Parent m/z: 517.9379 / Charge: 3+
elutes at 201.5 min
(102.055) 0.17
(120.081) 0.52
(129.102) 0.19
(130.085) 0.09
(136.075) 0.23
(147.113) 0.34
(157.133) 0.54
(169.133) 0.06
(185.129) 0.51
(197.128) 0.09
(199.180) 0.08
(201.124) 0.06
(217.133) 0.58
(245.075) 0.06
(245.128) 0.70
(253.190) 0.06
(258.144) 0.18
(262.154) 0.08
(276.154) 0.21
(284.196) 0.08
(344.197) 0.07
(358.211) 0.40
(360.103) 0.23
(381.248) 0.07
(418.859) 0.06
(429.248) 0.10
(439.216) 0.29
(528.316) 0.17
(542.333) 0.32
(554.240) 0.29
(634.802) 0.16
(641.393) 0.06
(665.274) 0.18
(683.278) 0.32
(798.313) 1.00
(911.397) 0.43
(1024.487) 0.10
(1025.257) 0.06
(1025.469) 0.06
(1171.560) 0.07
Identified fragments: {"imm. E": 102.055, "imm. F": 120.081, "y1-H2O": 129.102, "y1-NH3": 130.085, "imm. Y": 136.075, "y1": 147.113, "a2": 157.133, "int VP-CO": 169.133, "b2": 185.129, "int VP": 197.128, "int PF-CO": 217.133, "int DE": 245.075, "int PF": 245.128, "y2-H2O": 258.144, "y2": 276.154, "b3": 284.196, "int VPF": 344.197, "int PFL": 358.211, "int DED": 360.103, "b4": 381.248, "y3": 439.216, "b5": 528.316, "y4": 554.240, "y10²⁺": 634.802, "b6": 641.393, "y5-H2O": 665.274, "y5": 683.278, "y6": 798.313, "y7": 911.397, "y8": 1024.487, "y9": 1171.560}
Potential peptides:
  ALVPFLLDEDYEK, probability 99%
Modified residues: none; Calculated mass: 1550.7868 Da; Precursor mass error: +3.2 ppm; Explained intensity: 91%; Backbone bonds with an ion: 11 of 12; Protein: Signal-transducing adaptor protein 2 (STAP2, Q9UGK3)

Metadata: Species sampled: Homo sapiens. Recorded for this sample: material: colorectal tissue, microdissected cells (FFPE); clinical group: normal mucosa. Enzyme: trypsin. Which fragmentation method? HCD.